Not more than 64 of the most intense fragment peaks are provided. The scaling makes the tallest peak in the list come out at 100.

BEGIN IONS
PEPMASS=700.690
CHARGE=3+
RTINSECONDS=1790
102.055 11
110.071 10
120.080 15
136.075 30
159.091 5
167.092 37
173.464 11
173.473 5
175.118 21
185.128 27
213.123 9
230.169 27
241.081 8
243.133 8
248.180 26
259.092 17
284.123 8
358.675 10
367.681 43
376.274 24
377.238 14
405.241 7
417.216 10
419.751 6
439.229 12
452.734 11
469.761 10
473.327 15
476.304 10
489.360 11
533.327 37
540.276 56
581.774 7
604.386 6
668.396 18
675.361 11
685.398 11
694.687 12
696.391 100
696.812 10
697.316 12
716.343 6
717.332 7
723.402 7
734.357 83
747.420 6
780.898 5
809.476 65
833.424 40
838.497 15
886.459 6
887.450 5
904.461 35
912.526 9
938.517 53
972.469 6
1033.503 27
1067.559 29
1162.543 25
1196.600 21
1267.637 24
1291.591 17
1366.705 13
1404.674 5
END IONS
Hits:
1) [+229.1629]-FVGYLEEEAVH[+57.0215]TYTR	0.90
Modified residues: a TMT 6/10/11-plex tag on the N-terminus and carbamidomethylation on H11; Elemental formula: C93[13C]4H143N22[15N]O29; Monoisotopic mass: 2099.0527 Da; Cleavages seen: 13 of 14; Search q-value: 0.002; Source protein: Alternative oxidase (CTHT_0031430, G0S4L5); Species: Chaetomium thermophilum; Residues whose order the peaks leave open: Y13-T14
Annotated peaks:
175.12: y(1)
439.23: y(3)
540.28: y(4)
734.36: y(5)
367.68: y(5)^2
833.42: y(6)
417.22: y(6)^2
904.46: y(7)
452.73: y(7)^2
1033.50: y(8)
1162.54: y(9)
581.77: y(9)^2
1291.59: y(10)
1404.67: y(11)
377.24: b(1)
476.30: b(2)
533.33: b(3)
696.39: b(4)
809.48: b(5)
938.52: b(6)
1067.56: b(7)
1196.60: b(8)
1267.64: b(9)
1366.71: b(10)
780.90: b(11)^2
716.34: y(5)-H2O
717.33: y(5)-NH3
358.68: y(5)-H2O^2
668.40: a(4)
694.69: precursor-H2O^3
241.08: int EE-H2O
243.13: int LE
259.09: int EE
102.06: imm E
110.07: imm H
120.08: imm F
136.08: imm Y
230.17: whole tag

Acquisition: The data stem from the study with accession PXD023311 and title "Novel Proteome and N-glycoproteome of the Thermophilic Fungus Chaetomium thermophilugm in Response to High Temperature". Taxon: Thermochaetoides thermophila. The sample: strain: CGMCC 3.17990; material: mycelium; medium: CCM medium; time: 3 days growth; temperature: 30, 50 and 55 °C mixed in one TMT set; fraction: 13. Protease used: trypsin. Instrument = Q Exactive Plus; fragmentation = HCD.